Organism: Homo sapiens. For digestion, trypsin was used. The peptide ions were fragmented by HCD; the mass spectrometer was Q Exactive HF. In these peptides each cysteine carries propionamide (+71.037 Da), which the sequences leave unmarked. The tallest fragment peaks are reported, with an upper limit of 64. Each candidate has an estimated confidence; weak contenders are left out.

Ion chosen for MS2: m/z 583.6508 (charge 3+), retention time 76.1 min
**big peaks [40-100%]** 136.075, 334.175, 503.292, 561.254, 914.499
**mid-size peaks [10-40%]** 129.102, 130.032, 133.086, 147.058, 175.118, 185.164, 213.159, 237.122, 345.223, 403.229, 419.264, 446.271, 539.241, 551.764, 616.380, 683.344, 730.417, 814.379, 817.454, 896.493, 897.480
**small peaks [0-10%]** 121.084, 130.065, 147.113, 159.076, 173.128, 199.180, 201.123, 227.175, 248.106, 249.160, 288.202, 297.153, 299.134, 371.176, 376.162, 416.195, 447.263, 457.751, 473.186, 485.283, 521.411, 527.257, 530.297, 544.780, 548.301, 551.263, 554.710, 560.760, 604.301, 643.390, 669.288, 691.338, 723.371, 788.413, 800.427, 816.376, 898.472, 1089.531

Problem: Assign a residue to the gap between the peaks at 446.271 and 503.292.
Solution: gap=57.021; residue=glycine (G); residue mass=57.021

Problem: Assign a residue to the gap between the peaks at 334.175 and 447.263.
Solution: For a gap of 113.088, the match is leucine or isoleucine (L/I), with residue mass 113.084.

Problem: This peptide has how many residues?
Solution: 16 amino acid residues.

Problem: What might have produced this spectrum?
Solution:
1. LGYILTCPSNLGTGLR [98%]

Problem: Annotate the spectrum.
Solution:
503.292	y5
136.075	imm Y
914.499	y9
334.175	b3
175.118	y1
616.380	y6
817.454	y8
730.417	y7
896.493	y9-H2O
419.264	a4
897.480	y9-NH3
345.223	y3
446.271	y4
447.263	b4
800.427	y8-NH3
544.780	y10^2
485.283	y5-H2O
299.134	internal PSN
199.180	internal IL-CO
643.390	b6-H2O
288.202	y2
227.175	internal IL
457.751	y9^2
159.076	internal GT

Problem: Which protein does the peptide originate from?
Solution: Creatine kinase S-type, mitochondrial (CKMT2, P17540), residues 311 to 326; it is shared, with other genes numbering 2.

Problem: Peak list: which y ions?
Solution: y1, y2, y3, y4, y5, y6, y7, y8, y9 and y10.